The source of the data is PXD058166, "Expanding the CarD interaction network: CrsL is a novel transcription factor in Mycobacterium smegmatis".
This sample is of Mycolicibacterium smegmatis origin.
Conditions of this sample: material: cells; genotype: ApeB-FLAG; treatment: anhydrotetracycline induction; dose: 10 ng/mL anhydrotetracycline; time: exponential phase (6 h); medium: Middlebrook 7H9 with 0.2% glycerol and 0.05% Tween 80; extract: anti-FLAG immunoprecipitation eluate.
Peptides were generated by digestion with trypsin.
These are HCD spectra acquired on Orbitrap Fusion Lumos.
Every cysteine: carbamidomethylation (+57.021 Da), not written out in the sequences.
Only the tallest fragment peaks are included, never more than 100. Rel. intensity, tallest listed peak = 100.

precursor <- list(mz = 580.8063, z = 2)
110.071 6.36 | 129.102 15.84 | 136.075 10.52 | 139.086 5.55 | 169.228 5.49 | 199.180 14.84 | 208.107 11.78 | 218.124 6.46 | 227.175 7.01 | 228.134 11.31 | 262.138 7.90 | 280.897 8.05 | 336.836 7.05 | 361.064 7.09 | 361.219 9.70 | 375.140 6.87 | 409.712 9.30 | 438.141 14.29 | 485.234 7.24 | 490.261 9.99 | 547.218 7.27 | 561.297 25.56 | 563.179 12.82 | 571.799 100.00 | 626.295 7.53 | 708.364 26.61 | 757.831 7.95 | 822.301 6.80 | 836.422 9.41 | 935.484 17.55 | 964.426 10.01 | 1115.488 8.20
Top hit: QPVQFAESVR
Estimated confidence: 99%
Modifications: none | Elemental formula: C51H81N15O16 | Precursor mass error: -0.5 ppm | Share of listed intensity explained: 55% | Bonds covered: 6 of 9 | Source protein: Polyketide synthase (pks, Q3L885) | Residues whose order the peaks leave open: Q1-P2, S8-R10
Peak annotations: 361.22 (y3), 490.26 (y4), 561.30 (y5), 708.36 (y6), 836.42 (y7), 935.48 (y8), 409.71 (y7-H2O(2+)), 208.11 (b2-H2O), 571.80 (precursor-H2O(2+)), 228.13 (int VQ)